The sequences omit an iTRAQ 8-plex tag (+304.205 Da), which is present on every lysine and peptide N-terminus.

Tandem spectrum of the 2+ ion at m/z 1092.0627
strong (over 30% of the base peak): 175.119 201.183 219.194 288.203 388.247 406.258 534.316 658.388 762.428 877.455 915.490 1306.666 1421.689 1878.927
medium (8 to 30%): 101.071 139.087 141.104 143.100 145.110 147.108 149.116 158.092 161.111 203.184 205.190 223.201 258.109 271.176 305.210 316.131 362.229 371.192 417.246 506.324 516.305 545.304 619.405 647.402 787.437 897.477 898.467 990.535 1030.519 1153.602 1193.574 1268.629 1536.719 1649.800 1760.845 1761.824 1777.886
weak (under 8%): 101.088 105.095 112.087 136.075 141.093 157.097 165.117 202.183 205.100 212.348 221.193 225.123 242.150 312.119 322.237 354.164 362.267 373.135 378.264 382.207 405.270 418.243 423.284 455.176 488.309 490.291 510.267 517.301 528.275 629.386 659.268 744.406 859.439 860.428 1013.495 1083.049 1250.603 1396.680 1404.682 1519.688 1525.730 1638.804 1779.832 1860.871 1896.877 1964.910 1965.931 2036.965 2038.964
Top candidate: TQLDDLYDQELQELR
P(correct): 0.99
Chemical formula: C87[13C]7H151N24[15N]O34
Matched intensity: 63%
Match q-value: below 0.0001
Protein match: Neurofilament medium chain a (A0A3Q1HS12)
Protein positions: 137-151
Organism: Acanthochromis polyacanthus
Measured neutral mass: 2182.111 Da
Peak assignments: 101.071 Imm-Q, 112.087 Imm-R-NH3, 136.075 Imm-Y, 158.092 y1-NH3, 175.119 y1, 242.150 int QL, 258.109 int QE, 271.176 y2-NH3, 288.203 y2, 305.210 cleaved tag, 371.192 int QEL, 373.135 int DQE, 378.264 a1, 406.258 b1, 417.246 y3, 506.324 a2, 516.305 b2-H2O, 528.275 y4-NH3, 534.316 b2, 545.304 y4, 619.405 a3, 629.386 b3-H2O, 647.402 b3, 658.388 y5, 762.428 b4, 787.437 y6, 859.439 b5-H2O, 860.428 b5-NH3, 877.455 b5, 897.477 y7-H2O, 898.467 y7-NH3, 915.490 y7, 990.535 b6, 1013.495 y8-NH3, 1030.519 y8, 1083.049 parent-H2O^2, 1153.602 b7, 1193.574 y9, 1268.629 b8, 1306.666 y10, 1396.680 b9, 1421.689 y11, 1519.688 y12-NH3, 1525.730 b10, 1536.719 y12, 1638.804 b11, 1649.800 y13, 1760.845 y14-NH3

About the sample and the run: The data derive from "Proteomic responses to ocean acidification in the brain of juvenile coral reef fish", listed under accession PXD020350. The sample originates from Acanthochromis polyacanthus. Experimental condition: material: whole brain; time: juvenile, 5 weeks old; extract: protein, tryptic peptides, SCX fractionated; mixed channels: control and elevated CO2 (short-term, long-term, inter-generational) for sensitive and tolerant parental phenotypes. The digestion used trypsin. Mass spectrometer: Q Exactive HF.